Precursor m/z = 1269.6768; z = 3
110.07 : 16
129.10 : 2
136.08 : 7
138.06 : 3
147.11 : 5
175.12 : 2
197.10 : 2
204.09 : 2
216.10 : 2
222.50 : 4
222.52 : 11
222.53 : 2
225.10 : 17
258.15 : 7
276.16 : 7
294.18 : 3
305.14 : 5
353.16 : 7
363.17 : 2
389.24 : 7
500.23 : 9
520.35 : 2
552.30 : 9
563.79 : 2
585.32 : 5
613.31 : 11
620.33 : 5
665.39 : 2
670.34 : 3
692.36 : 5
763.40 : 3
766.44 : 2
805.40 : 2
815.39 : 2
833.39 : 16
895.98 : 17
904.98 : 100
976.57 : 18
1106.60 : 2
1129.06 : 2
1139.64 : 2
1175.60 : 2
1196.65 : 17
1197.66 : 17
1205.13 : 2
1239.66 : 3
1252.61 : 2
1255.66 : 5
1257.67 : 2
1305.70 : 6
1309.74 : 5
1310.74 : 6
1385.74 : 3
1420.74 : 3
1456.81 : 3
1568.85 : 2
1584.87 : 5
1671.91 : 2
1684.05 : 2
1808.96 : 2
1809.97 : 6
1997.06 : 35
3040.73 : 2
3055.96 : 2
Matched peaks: 147.11 is y1, 276.16 is y2, 389.24 is y3, 552.30 is y4, 665.39 is y5, 766.44 is y6, 976.57 is y8, 1139.64 is y9, 1196.65 is y10, 1309.74 is y11, 1456.81 is y12, 1584.87 is y13, 1671.91 is y14, 1808.96 is y15, 904.98 is y15++, 129.10 is y1-H2O, 258.15 is y2-H2O, 895.98 is y15-H2O++, 197.10 is HS-CO internal, 216.10 is SQ internal, 225.10 is HS internal, 353.16 is HSQ internal, 363.17 is SQF internal, 500.23 is HSQF internal, 110.07 is immonium H, 136.08 is immonium Y, 1197.66 is y10 isotope, 1310.74 is y11 isotope
First choice: [Gln->pyro-Glu]-QTEYLEERRVKEVVKKHSQFIGYPITLYLEK
Chance of being right: 90%
PTMs: cyclisation to pyroglutamate on the N-terminus; Monoisotopic mass: 3806.0407 Da; Error: -8.4 ppm; Explained intensity: 64%; Bonds covered: 14 of 30; Residues the ladder does not order: Q1-K16, P24-I25

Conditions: Sample: Homo sapiens. Conditions of this sample: material: bladder tissue; method: LC-MS/MS, Q Exactive HF. The data were collected using HCD fragmentation.